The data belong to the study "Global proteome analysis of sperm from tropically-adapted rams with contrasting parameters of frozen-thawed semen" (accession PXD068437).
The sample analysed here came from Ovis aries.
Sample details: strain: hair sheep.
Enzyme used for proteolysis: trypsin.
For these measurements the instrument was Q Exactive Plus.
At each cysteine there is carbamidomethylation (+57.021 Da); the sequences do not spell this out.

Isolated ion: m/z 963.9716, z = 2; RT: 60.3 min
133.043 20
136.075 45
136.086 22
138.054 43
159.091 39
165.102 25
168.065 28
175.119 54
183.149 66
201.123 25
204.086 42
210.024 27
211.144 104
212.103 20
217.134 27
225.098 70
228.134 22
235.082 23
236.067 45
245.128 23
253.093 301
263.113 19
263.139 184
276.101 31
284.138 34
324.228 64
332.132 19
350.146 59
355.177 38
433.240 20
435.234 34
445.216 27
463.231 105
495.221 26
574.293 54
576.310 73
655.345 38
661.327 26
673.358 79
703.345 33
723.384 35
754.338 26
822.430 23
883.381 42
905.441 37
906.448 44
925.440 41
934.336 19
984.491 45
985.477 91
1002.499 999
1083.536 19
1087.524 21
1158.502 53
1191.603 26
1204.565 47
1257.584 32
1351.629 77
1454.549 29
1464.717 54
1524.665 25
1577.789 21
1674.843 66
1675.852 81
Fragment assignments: 175.119: y1 +R | 574.293: y5 | 661.327: y6 +S | 905.441: y8 +PF | 1002.499: y9 +P | 1204.565: y11 +SD | 1351.629: y12 +F | 1464.717: y13 +L | 1577.789: y14 +L | 1674.843: y15 +P | 906.448: y16^2+ +H | 253.093: b2 +DH | 350.146: b3 +P | 463.231: b4 +L | 576.310: b5 +L | 723.384: b6 +F | 925.440: b8 +SD | 984.491: y9-H2O | 985.477: y9-NH3 | 235.082: b2-H2O | 332.132: b3-H2O | 445.216: b4-H2O | 225.098: a2 | 435.234: a4 | 183.149: int. PL-CO | 211.144: int. PL | 217.134: int. PF-CO | 245.128: int. PF | 324.228: int. PLL | 673.358: int. PLLFSD | 1675.852: y15 iso1
Matches: {"DHPLLFSDPPFSPSTNR": "very high, 99%"}
Modified residues: none; Calculated mass: 1925.9272 Da; Explained intensity: 71%; Bonds covered: 11 of 16; Observed mass: 1925.929 Da; Order not shown by the fragments: S7-D8, P10-F11, P13-N16